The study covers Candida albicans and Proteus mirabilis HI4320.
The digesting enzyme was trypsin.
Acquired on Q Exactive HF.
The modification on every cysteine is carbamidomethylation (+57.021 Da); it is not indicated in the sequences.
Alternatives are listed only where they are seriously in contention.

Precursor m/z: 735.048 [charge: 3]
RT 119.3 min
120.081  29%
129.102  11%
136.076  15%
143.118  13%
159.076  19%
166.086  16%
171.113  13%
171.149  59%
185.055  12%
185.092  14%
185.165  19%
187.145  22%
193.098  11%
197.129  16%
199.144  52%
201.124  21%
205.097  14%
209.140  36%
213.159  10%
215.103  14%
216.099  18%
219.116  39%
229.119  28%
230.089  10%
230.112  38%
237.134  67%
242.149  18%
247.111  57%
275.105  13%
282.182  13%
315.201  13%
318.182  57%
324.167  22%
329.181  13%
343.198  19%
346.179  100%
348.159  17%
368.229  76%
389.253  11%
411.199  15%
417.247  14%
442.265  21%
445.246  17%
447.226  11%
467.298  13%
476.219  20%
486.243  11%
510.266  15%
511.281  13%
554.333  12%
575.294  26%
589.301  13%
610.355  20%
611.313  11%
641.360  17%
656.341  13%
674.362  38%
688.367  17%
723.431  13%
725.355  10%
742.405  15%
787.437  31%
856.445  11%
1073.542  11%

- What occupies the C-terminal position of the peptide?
  Leucine or isoleucine (L/I).

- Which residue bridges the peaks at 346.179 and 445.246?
  The difference is 99.067, which corresponds to valine (V), residue mass 99.068.

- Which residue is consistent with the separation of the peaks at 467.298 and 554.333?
  The spacing of 87.035 matches serine (S), whose residue mass is 87.032.

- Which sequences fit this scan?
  {"VVM[+15.9949]VTGALVDSGTTNTSSVHVL": 0.99}

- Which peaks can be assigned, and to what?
  368.229	y3
467.298	y4
554.333	y5
641.360	y6
742.405	y7
856.445	y8
199.144	b2
346.179	b3
445.246	b4
674.362	b7
787.437	b8
213.159	y2-18
282.182	b3-64
610.355	b7-64
656.341	b7-18
171.149	a2
318.182	a3
230.112	internal-TGA
242.149	internal-GAL
324.167	internal-SVH
329.181	internal-VTGA
343.198	internal-TGAL
348.159	internal-M[+15.9949]VT
411.199	internal-SSVH
447.226	internal-VM[+15.9949]VT

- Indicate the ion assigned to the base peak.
  Peak m/z 346.179 -> b3: the first 3 residues (VVM), charge 1+.

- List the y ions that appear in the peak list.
  y3, y4, y5, y6, y7 and y8.